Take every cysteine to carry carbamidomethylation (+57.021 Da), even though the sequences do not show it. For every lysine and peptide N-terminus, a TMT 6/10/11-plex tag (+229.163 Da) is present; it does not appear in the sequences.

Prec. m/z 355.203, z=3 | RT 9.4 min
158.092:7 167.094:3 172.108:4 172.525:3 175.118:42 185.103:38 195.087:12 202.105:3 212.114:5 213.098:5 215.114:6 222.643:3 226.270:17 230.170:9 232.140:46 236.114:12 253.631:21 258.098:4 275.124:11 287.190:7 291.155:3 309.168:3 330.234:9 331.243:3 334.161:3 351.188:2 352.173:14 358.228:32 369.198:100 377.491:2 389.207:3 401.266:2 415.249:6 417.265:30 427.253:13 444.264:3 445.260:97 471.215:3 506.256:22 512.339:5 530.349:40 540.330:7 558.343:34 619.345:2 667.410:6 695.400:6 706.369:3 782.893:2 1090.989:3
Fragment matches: 175.12 = y(1); 232.14 = y(2); 369.20 = y(3); 185.10 = y(3)++; 506.26 = y(4); 253.63 = y(4)++; 619.35 = y(5); 706.37 = y(6); 389.21 = y(7)++; 287.19 = b(1); 358.23 = b(2); 445.26 = b(3); 558.34 = b(4); 695.40 = b(5); 158.09 = y(1)-NH3; 215.11 = y(2)-NH3; 351.19 = y(3)-H2O; 352.17 = y(3)-NH3; 427.25 = b(3)-H2O; 540.33 = b(4)-H2O; 330.23 = a(2); 417.27 = a(3); 530.35 = a(4); 667.41 = a(5); 195.09 = internal-HG; 275.12 = internal-HH; 230.17 = intact tag
Assignment: GASLHHGR
How sure: secure
Mods: only the fixed ones; Backbone bonds with an ion: 7 of 7; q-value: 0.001; Protein: Liprin-alpha-1 (PPFIA1, Q13136); Measured neutral mass: 1062.587 Da

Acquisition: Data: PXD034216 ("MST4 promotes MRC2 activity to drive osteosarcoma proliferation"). The sample comes from Homo sapiens. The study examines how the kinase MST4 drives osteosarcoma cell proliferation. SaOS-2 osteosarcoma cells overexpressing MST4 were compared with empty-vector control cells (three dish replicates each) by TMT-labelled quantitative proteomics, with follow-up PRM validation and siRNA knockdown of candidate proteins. Experimental condition: strain: SaOS-2; material: osteosarcoma cells; tmt mix: MST4 overexpression and empty vector control, three replicates each. Digestion of the proteins employed trypsin. Peptides were fragmented with HCD and the spectra were recorded on Orbitrap Fusion.